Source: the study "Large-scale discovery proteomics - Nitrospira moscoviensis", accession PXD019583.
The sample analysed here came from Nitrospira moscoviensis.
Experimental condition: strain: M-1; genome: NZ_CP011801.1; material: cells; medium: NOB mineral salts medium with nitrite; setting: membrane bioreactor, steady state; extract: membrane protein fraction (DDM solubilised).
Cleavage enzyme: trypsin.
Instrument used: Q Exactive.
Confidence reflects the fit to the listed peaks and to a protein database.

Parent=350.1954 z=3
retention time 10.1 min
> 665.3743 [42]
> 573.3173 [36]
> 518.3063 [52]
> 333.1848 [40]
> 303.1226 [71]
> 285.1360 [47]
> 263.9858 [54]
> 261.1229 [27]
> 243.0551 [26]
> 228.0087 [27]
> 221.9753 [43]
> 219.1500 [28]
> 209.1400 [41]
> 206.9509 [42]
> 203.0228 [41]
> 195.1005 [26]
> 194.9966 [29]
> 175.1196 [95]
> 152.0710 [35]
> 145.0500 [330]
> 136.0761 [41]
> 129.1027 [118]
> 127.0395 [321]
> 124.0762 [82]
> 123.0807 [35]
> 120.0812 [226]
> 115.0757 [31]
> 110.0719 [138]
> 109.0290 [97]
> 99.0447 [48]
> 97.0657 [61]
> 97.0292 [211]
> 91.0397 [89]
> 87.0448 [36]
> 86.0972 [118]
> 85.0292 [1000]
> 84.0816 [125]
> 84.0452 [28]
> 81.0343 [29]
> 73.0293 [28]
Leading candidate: FHVFGGTKR
P(correct): 75%
Explained peaks:
175.12 → y1 +R
518.31 → y5
665.37 → y6 +F
285.14 → b2 +FH
84.08 → immonium K-NH3
110.07 → immonium H
120.08 → immonium F